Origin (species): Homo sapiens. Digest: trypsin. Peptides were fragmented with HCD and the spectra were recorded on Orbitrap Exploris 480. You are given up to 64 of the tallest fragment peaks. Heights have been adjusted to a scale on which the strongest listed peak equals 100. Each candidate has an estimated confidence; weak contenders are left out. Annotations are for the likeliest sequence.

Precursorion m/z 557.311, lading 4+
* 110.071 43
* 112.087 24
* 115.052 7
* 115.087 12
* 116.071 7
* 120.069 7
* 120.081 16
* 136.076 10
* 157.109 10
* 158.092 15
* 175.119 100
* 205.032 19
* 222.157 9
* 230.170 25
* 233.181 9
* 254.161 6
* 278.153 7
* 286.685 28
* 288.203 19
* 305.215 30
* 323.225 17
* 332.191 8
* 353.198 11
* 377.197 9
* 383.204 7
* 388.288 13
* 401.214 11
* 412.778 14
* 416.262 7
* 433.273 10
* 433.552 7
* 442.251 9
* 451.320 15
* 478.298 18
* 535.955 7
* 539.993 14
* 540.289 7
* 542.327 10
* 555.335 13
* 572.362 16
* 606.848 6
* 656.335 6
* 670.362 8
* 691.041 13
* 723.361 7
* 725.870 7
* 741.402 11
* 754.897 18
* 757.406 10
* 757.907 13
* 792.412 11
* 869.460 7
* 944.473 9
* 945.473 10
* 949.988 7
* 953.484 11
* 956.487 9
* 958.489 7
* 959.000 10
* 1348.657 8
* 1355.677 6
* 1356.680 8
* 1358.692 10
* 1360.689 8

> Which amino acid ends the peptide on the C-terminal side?
R, arginine.

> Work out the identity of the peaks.
175.119 → y1 +R
572.362 → y4 +LQR
286.685 → y4^2
412.778 → b2^2 +(+304.21)-SK(+304.21)
478.298 → b3^2 +M
542.327 → b4^2 +Q
606.848 → b5^2 +E
157.109 → y1-H2O
158.092 → y1-NH3
442.251 → y3-NH3
555.335 → y4-NH3
670.362 → y5-NH3
741.402 → y6-NH3
869.460 → y7-NH3
112.087 → imm(R-NH3)
305.215 → whole tag

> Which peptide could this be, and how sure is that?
{"(+304.21)-SK(+304.21)MQEQQADLQRR": "99%"}

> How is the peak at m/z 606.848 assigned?
m/z: 606.848 | Ion: b5^2 | Description: the first 5 residues (SKMQE), charge 2+

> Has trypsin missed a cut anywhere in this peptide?
Total missed: 2 (after K2 and R12).